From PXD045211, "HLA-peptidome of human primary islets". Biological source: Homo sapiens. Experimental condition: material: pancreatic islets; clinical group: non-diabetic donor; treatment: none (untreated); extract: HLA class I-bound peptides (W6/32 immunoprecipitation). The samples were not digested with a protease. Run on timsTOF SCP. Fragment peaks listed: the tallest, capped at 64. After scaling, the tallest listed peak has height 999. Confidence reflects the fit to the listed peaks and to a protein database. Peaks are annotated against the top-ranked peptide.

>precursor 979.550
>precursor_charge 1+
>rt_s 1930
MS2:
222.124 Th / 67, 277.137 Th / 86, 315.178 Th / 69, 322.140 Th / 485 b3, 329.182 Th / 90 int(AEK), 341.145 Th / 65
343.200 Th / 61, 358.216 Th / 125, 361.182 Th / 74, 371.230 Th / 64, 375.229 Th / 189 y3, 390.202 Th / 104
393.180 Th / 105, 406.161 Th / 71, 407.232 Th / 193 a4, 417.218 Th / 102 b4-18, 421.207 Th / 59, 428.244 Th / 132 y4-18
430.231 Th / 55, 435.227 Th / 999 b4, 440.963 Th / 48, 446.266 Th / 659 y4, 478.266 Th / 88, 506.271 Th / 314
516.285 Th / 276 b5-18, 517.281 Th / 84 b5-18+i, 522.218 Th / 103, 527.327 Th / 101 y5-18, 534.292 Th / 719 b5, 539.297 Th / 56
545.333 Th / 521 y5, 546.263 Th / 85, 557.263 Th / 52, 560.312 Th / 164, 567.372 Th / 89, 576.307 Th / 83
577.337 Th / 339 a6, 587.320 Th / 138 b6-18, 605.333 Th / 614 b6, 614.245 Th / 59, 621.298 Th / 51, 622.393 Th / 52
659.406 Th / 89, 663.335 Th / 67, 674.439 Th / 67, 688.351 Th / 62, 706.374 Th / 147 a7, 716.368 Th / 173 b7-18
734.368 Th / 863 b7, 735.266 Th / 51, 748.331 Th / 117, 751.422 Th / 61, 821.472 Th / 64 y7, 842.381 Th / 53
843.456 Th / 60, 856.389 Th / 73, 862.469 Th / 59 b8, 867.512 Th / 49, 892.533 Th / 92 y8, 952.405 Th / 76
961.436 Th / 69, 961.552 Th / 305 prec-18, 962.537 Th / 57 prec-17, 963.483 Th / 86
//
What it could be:
1. SAYLVAEKV | near certain
Mods: none
Molecular formula: C45H74N10O14
Monoisotopic mass: 978.5386 Da
Matched intensity: 70%
Bond coverage: 8 of 8
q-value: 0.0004
Order not fixed by the main ion series: none